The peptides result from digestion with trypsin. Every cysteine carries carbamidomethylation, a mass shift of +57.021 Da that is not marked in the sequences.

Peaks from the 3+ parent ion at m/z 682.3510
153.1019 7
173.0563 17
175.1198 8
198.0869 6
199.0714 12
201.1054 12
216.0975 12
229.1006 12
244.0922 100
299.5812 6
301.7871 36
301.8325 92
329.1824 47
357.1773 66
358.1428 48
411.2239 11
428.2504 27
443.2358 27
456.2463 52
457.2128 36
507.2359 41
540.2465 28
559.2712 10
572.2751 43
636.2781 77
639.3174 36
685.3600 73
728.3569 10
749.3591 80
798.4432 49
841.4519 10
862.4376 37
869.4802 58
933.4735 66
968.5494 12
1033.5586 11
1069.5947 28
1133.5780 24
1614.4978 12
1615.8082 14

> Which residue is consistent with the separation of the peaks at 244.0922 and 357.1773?
That is a gap of 113.0851, so it matches leucine or isoleucine (L/I) (residue mass 113.0841).

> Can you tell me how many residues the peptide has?
Number of residues: 19.

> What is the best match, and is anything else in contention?
N(+0.98)GAIVPMEVTVALLENAM(+15.99)R (confidence 98%)

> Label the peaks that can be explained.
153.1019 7 none
173.0563 17 b2
175.1198 8 y1
198.0869 6 none
199.0714 12 none
201.1054 12 internal PM-CO
216.0975 12 a3
229.1006 12 internal PM
244.0922 100 b3
299.5812 6 none
301.7871 36 none
301.8325 92 none
329.1824 47 a4
357.1773 66 b4
358.1428 48 internal PME
411.2239 11 none
428.2504 27 a5
443.2358 27 y4-CH4SO
456.2463 52 b5
457.2128 36 internal VPME
507.2359 41 y4
540.2465 28 none
559.2712 10 none
572.2751 43 y5-CH4SO
636.2781 77 y5
639.3174 36 none
685.3600 73 y6-CH4SO
728.3569 10 none
749.3591 80 y6
798.4432 49 y7-CH4SO
841.4519 10 none
862.4376 37 y7
869.4802 58 y8-CH4SO
933.4735 66 y8
968.5494 12 y9-CH4SO
1033.5586 11 none
1069.5947 28 y10-CH4SO
1133.5780 24 y10
1614.4978 12 none
1615.8082 14 none

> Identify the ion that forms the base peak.
Assignment for m/z 244.0922: b3, i.e. the first 3 residues (NGA), charge 1+.